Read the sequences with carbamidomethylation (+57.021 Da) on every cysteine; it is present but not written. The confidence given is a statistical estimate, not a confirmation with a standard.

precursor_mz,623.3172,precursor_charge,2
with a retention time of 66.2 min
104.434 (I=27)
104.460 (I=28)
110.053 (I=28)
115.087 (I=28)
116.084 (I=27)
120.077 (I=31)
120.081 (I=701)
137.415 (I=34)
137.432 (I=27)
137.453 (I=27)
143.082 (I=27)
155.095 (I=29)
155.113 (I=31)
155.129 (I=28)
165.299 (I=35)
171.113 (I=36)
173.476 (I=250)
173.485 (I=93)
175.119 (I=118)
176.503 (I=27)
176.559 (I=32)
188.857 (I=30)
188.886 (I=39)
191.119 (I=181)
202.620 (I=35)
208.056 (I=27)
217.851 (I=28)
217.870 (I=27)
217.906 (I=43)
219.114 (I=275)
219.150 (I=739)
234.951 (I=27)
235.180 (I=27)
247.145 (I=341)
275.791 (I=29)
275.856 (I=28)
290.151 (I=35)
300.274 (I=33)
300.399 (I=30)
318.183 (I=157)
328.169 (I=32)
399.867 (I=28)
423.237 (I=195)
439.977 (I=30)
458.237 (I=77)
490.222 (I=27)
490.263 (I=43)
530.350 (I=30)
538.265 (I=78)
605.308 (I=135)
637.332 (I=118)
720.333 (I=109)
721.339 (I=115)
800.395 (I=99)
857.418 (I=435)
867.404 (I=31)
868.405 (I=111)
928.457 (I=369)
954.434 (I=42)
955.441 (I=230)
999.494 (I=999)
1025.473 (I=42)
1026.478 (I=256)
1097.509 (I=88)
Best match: FVAAGYVDTFR
Confidence in the match: 99%
Formula: C59H84N14O16 | Precursor error: +0.7 ppm | Share of listed intensity explained: 59% | Observed mass: 1244.620 Da | Residues whose order the peaks leave open: F1-V2, T9-F10
Annotation: 175.119 = y1 | 423.237 = y3 | 538.265 = y4 | 637.332 = y5 | 800.395 = y6 | 857.418 = y7 | 928.457 = y8 | 999.494 = y9 | 247.145 = b2 | 318.183 = b3 | 219.150 = a2 | 115.087 = internal AA-CO | 143.082 = internal AA | 171.113 = internal VA | 120.081 = F immonium
Probably co-isolated: FAASFDFGPER, 2+, precursor 622.29. Ions: 219.114 = b2 | 290.151 = b3 | 458.237 = y4 | 605.308 = y5 | 720.333 = y6 | 867.404 = y7 | 954.434 = y8 | 1025.473 = y9

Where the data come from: Species: Nitratidesulfovibrio vulgaris str. Hildenborough. Sample conditions: strain: Hildenborough DSM 644; material: whole cell pellet; treatment: no sulfamethoxazole; dose: 0 µM; medium: hydrogen, acetate, sulfate; time: day 31, late stationary phase; extract: tryptic digest of crude extract. The proteins had been digested by trypsin. Fragmentation by HCD; spectra measured on Orbitrap Fusion.